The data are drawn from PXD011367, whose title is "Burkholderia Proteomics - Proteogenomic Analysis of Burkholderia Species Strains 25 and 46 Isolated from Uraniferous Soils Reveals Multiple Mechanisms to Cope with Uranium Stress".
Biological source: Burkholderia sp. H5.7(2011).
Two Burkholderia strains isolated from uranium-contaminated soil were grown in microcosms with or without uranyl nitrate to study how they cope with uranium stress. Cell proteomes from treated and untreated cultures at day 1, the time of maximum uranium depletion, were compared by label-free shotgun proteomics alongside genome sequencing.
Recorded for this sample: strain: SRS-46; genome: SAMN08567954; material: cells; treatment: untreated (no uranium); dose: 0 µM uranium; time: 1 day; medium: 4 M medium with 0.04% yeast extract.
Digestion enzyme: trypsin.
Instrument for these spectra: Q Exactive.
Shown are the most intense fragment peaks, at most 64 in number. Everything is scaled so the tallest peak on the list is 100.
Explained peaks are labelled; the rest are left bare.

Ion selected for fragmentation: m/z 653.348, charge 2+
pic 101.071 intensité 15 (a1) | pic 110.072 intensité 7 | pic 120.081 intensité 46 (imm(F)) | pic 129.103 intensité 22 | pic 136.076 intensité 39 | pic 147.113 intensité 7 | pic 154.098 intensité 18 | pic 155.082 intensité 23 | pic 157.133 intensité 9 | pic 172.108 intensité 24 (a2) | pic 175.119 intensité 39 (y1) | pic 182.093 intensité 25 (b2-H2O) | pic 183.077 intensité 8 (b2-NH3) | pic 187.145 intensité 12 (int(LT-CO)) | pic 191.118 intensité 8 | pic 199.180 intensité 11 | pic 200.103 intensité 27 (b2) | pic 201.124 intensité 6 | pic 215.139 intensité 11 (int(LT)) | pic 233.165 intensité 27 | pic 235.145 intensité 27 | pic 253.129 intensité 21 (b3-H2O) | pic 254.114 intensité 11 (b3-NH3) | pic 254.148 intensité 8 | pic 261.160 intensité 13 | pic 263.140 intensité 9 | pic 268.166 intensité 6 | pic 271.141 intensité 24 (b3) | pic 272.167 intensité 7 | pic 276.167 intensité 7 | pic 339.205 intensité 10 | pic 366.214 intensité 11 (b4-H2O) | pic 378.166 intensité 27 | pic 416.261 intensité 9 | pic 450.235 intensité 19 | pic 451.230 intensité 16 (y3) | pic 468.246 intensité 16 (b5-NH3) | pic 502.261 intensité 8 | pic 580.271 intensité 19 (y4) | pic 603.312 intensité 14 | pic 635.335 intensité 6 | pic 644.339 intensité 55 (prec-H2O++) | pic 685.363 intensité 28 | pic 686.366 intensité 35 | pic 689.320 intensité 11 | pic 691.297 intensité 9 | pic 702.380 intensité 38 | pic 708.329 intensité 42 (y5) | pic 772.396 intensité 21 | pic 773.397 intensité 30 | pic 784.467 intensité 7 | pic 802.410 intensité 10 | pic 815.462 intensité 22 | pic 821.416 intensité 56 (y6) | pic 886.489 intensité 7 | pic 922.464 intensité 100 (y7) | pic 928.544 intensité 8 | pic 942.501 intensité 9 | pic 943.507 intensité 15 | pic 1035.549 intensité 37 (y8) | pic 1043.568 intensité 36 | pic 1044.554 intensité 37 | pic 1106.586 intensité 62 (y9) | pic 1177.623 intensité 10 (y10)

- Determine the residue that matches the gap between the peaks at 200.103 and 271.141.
  Here the gap is 71.038, a match for alanine (A) with its residue mass of 71.037.

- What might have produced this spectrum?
  QAALTLQEFER
Certainty: 99%
Further peaks fit a co-eluting peptide: YVDLIVTPETR/2 at m/z 653.36, with b2 263.140, y2 276.167, b3 378.166, y4 502.261, y5 603.312, y6 702.380, y7 815.462, y8 928.544, y9 1043.568